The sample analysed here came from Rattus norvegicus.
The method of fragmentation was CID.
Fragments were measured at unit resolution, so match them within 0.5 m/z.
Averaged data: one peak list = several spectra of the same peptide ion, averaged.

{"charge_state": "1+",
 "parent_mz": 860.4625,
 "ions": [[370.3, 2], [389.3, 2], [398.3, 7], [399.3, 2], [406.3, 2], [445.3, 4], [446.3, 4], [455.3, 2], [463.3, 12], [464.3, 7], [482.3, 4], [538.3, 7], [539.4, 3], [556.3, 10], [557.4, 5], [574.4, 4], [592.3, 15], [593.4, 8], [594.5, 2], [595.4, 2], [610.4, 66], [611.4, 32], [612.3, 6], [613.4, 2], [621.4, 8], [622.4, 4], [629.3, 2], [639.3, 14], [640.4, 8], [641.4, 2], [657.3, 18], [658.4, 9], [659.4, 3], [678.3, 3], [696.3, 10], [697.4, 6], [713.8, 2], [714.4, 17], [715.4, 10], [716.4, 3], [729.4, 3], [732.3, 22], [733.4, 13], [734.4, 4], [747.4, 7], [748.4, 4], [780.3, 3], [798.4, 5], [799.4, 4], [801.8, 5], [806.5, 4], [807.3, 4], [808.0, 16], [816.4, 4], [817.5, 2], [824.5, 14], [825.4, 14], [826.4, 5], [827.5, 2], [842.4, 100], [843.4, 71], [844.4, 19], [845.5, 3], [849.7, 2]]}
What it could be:
1) IHFGTTGK (99%)
Modifications: none | Cleavages seen: 5 of 7 | Protein match: Myosin-3 (Myh3, P12847) | Protein's organism: Rattus norvegicus
Ions assigned: 463.3 = y5; 610.4 = y6; 556.3 = b5; 657.3 = b6; 714.4 = b7; 592.3 = y6-H2O; 639.3 = b6-H2O; 696.3 = b7-H2O; 842.4 = parent-H2O; 557.4 = b5 iso1; 593.4 = y6-H2O iso1; 611.4 = y6 iso1; 658.4 = b6 iso1; 715.4 = b7 iso1